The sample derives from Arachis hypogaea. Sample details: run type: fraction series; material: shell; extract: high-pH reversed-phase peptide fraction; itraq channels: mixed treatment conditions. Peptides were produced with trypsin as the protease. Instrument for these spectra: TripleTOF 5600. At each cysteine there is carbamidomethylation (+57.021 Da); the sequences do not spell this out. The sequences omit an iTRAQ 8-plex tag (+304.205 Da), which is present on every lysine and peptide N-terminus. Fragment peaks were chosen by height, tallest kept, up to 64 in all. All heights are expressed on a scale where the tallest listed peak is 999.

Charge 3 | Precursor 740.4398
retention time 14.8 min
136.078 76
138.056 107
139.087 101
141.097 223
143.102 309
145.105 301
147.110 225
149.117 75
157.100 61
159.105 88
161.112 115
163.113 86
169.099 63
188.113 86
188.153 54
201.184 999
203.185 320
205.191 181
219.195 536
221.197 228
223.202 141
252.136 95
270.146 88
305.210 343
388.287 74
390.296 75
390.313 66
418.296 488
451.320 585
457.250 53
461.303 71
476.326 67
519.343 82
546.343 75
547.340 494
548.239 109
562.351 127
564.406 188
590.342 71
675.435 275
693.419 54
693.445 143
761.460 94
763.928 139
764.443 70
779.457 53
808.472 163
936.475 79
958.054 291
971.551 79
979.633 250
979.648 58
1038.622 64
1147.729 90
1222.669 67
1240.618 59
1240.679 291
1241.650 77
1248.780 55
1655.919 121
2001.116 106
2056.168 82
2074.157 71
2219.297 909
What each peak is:
451.320  y1+
564.406  y2+
693.445  y3+
808.472  y4+
971.551  y5+
1240.679  y8+
418.296  b1+
547.340  b2+
979.633  b3+
1147.729  b5+
1248.780  b6+
763.928  b8++
1655.919  b9+
675.435  y3-H2O+
1222.669  y8-H2O+
390.296  a1+
519.343  a2+
2219.297  precursor+
252.136  int PAT-H2O
270.146  int PAT
548.239  int PATYD
136.078  imm(Y)
305.210  intact tag
Sequences that fit:
- LEKPATYDEIK - 99%
Modifications: only the fixed ones
Molecular formula: C80[13C]21H167N22[15N]3O29
Theoretical neutral mass: 2218.2977 Da
Matched intensity: 46%
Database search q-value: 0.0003
Order taken from the database: P4-A5